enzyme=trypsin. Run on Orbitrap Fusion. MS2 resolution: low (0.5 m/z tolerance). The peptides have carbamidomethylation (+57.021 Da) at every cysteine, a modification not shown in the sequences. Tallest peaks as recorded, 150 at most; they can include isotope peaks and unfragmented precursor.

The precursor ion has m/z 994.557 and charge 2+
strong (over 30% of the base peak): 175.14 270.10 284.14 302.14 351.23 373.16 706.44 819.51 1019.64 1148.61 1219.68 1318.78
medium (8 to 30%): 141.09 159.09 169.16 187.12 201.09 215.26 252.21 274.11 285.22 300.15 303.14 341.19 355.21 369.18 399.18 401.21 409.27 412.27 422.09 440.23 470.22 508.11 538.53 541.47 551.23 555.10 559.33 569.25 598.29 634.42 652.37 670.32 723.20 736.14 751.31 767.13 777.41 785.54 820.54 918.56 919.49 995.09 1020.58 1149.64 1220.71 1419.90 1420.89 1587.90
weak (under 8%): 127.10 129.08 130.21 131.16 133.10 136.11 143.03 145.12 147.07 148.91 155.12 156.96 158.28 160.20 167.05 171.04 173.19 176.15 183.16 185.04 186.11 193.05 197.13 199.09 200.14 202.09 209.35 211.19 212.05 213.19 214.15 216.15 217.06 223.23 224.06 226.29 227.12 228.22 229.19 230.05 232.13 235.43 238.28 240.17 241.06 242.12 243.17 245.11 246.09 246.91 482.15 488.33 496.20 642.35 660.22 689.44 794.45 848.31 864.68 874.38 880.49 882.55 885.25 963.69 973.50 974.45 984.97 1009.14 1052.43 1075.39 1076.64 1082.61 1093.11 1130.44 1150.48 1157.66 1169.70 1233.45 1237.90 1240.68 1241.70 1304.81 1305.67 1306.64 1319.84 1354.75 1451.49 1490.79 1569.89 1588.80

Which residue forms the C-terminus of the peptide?
The residue is arginine (R).

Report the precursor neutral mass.
The m/z less the proton mass (1.00728), all multiplied by 2, is 1987.099 Da.

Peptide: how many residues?
Length: 19 residues.

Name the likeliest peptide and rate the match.
  VSDVPATVAETVLFATLVR (confident, 99%)

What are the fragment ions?
a2 (159.09), b2-H2O (169.16), y1 (175.14), b2 (187.12), a3 or y2 (274.11), b3-H2O (284.14), b3 (302.14), y3-H2O (369.18), a4 (373.16), b4 (401.21), a5 (470.22), y4 (488.33), b6-H2O (551.23), y5 (559.33), b6 (569.25), a7 (642.35), b7-H2O (652.37), b7 (670.32), y6-NH3 (689.44), y6 (706.44), b8-H2O (751.31), y15++ (794.45), y7 (819.51), y7 iso1 (820.54), y8 (918.56), y8 iso1 (919.49), y9 (1019.64), y9 iso1 (1020.58), y10 (1148.61), y10 iso1 (1149.64), b12 (1169.70), y11 (1219.68), y11 iso1 (1220.71), y12 (1318.78), y12 iso1 (1319.84), y13 (1419.90), y13 iso1 (1420.89), y14 (1490.79), y15-H2O (1569.89), y15 (1587.90), y15 iso1 (1588.80)

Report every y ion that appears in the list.
y1, y4, y5, y6, y7, y8, y9, y10, y11, y12, y13, y14 and y15.

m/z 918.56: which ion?
m/z: 918.56 | Ion: y8 | Description: the last 8 residues (VLFATLVR), charge 1+